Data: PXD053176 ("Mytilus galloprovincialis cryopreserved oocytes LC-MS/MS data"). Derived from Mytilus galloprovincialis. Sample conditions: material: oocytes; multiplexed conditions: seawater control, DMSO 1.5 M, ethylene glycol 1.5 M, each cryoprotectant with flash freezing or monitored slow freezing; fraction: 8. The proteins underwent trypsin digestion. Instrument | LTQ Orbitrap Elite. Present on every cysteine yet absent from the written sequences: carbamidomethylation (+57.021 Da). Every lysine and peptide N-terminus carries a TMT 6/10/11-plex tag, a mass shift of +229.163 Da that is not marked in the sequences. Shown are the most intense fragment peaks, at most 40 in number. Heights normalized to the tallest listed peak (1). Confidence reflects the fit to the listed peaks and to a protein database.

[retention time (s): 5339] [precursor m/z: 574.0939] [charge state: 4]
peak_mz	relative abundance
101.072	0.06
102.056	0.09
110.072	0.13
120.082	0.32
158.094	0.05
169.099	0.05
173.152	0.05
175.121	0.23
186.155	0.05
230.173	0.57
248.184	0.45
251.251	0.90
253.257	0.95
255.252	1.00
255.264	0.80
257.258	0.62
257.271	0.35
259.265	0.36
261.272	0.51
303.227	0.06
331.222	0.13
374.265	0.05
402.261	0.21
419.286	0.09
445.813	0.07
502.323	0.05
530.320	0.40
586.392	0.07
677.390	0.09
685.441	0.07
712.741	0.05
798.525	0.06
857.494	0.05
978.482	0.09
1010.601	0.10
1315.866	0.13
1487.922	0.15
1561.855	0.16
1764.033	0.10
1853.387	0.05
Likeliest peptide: TAQFEGDLQNKAKR, 90%
Precursor mass error: +13.3 ppm
Protein match: Vitellogenin domain-containing protein (MGAL_10B068583, A0A8B6DJL7)
Position in protein: 908-921
Measured neutral mass: 2292.346 Da
Stretches of unproven order: G6-D7, L8-K13
Fragment matches:
tag ion: 230.173
b3: 530.320
immonium F: 120.082
y1: 175.121
b2: 402.261
y9: 1487.922
y7: 1315.866
b1: 331.222
y11: 1764.033
b7: 978.482
b4: 677.390
immonium E: 102.056
y3-NH3: 586.392
a1: 303.227
immonium Q: 101.072
y1-NH3: 158.094
a2: 374.265
a3: 502.323